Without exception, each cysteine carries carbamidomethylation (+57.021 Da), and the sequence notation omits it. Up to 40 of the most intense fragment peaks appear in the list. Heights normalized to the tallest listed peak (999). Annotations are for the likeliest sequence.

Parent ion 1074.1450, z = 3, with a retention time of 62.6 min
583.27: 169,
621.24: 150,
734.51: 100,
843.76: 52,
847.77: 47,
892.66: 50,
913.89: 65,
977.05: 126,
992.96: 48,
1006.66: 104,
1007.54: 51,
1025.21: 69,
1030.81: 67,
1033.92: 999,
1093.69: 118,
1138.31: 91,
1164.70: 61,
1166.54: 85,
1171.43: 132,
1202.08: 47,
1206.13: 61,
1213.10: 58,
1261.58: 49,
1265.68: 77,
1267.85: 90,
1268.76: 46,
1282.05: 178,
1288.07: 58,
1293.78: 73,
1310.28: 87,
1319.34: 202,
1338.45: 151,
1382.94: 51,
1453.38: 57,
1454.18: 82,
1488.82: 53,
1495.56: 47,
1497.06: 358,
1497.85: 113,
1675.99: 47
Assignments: 583.27 y4, 892.66 y7, 1006.66 y9, 1007.54 y9 isotope, 1093.69 y10, 1138.31 y22^2+, 1166.54 y23^2+, 1202.08 y24^2+, 1265.68 y12, 1267.85 b12, 1268.76 b12 isotope, 1282.05 y25^2+, 1338.45 y26^2+, 1497.06 y29^2+
Interpretation: VQSTELCAGHLAGGTDSCQ(-nh3)GDSGGPLVCFEK, 0.35; alternatively none of these, 0.65
Neutral mass: 3219.413 Da

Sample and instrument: The sample material stems from Homo sapiens. Sample details: material: blood plasma, immunodepleted of 14 abundant proteins. Enzymatic digestion was performed using trypsin. How were the spectra acquired? On LTQ Orbitrap Elite, using CID. Fragments were measured at unit resolution, so match them within 0.5 m/z.